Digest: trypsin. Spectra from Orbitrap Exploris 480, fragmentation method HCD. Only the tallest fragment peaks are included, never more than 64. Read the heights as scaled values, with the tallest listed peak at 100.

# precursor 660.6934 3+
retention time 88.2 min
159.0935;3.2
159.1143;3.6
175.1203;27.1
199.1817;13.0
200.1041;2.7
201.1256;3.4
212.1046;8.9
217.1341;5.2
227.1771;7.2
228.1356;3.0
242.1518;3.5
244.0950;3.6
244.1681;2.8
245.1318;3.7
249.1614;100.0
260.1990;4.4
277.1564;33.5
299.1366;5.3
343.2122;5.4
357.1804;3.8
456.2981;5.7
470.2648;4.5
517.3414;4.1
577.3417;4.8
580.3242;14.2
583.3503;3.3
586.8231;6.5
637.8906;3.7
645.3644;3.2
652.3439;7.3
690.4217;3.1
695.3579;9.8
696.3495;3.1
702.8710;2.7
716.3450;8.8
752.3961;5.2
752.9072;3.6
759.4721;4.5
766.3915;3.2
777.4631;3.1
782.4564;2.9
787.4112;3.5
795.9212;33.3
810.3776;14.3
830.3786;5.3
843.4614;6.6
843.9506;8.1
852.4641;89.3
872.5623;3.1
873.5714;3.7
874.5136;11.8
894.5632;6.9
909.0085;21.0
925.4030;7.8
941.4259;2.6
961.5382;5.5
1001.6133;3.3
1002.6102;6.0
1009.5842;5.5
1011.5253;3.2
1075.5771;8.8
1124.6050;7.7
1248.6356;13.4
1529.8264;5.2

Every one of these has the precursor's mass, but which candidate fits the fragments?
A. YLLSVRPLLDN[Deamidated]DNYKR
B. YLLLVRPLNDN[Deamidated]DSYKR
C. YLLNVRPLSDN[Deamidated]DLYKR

YLLSVRPLLDN[Deamidated]DNYKR, candidate A. Matched b and y ion counts: 12 for A, 5 for B and 5 for C.

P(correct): 0.99
Interpreted peaks: y1 (175.12) | y4 (580.32) | y5 (695.36) | y6 (810.38) | y7 (925.40) | y10 (1248.64) | y11^2 (702.87) | y12^2 (752.40) | y13^2 (795.92) | y14^2 (852.46) | y15^2 (909.01) | b2 (277.16) | y13-17^2 (787.41) | y14-18^2 (843.46) | y14-17^2 (843.95) | b10-17^2 (577.34) | a2 (249.16) | int. LL-28 (199.18) | int. LS (201.13) | int. LL (227.18) | int. SVR (343.21) | int. LSVR (456.30)